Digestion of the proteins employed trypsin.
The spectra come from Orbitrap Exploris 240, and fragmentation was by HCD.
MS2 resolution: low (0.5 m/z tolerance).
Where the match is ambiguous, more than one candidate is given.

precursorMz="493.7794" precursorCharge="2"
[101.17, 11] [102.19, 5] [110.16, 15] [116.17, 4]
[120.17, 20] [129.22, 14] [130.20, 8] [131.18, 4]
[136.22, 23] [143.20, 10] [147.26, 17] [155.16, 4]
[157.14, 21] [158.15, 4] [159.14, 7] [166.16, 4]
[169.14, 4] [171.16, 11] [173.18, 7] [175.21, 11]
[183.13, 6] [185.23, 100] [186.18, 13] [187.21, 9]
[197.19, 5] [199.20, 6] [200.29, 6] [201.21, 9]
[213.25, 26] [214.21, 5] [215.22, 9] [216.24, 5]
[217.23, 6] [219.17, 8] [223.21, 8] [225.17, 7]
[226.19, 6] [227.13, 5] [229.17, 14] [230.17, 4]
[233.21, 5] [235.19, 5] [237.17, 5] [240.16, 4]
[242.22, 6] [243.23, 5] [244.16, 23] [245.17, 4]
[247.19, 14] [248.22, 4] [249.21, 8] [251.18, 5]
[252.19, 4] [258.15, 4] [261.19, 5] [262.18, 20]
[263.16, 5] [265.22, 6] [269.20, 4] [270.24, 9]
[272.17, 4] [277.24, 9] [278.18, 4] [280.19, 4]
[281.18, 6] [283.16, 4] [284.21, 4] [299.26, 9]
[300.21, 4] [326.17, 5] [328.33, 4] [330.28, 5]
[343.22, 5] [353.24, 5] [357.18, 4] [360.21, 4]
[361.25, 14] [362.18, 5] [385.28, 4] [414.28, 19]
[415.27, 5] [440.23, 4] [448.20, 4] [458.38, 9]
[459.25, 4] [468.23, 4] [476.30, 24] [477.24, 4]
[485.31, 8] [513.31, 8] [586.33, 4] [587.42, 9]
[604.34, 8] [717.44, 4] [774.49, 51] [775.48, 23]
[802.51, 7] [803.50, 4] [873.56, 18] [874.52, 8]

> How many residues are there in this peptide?
Residue count: 9.

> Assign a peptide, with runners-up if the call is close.
IVGLQDVDK
P(correct): 0.99
Lower-ranked matches: n/a

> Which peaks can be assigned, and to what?
- y_1-H2O, 129.22
- y_1, 147.26
- a_2, 185.23
- b_2, 213.25
- a_3, 242.22
- y_2-H2O, 244.16
- y_2, 262.18
- b_3, 270.24
- y_3, 361.25
- y_3 isotope, 362.18
- y_4, 476.30
- y_4 isotope, 477.24
- y_5-H2O, 586.33
- y_5, 604.34
- y_6, 717.44
- y_7, 774.49
- y_7 isotope, 775.48
- y_8, 873.56
- y_8 isotope, 874.52

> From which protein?
Thioredoxin, mitochondrial (410120, A0A7M7R5Z5), residues 118 to 126.